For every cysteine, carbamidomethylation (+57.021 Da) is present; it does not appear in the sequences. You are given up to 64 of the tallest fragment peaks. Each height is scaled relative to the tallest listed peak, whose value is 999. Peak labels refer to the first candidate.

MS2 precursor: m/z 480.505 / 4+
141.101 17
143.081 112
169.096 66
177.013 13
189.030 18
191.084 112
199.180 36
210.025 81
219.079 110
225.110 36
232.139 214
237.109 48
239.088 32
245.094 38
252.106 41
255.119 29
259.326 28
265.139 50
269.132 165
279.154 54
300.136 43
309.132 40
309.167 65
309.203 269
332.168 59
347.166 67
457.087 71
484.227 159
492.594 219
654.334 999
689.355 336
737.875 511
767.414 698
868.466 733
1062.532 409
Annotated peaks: y2 +GR (232.139), y3 +D (347.166), y4 +H (484.227), y6 +AV (654.334), y7 +I (767.414), y8 +T (868.466), y10 +GH (1062.532), y13(2+) +AML (689.355), y14(2+) +P (737.875), b2 +SM (219.079), b3 +I (332.168), a2 (191.084), PA-CO internal (141.101), PA internal (169.096), PAM internal (300.136)
What it could be:
  SMIIPAMLGHTIAVHDGR (confidence 0.99)
Formula: C83H139N25O23S2
Theoretical neutral mass: 1917.9917 Da
Bonds covered: 11 of 17
Organism: Clavibacter nebraskensis
Measured neutral mass: 1917.991 Da
Order not fixed by the main ion series: S1-M2, A6-L8, G9-H10, A13-V14, G17-R18

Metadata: Sample species: Clavibacter nebraskensis NCPPB 2581. Secretomes of a highly aggressive and a weakly aggressive Clavibacter nebraskensis strain were compared after growth in host (corn) and non-host (tomato) xylem sap. The design crosses two strains with two xylem sap media, with biological replicates, analysed by bottom-up proteomics. Enzyme: trypsin. Source instrument: Q Exactive.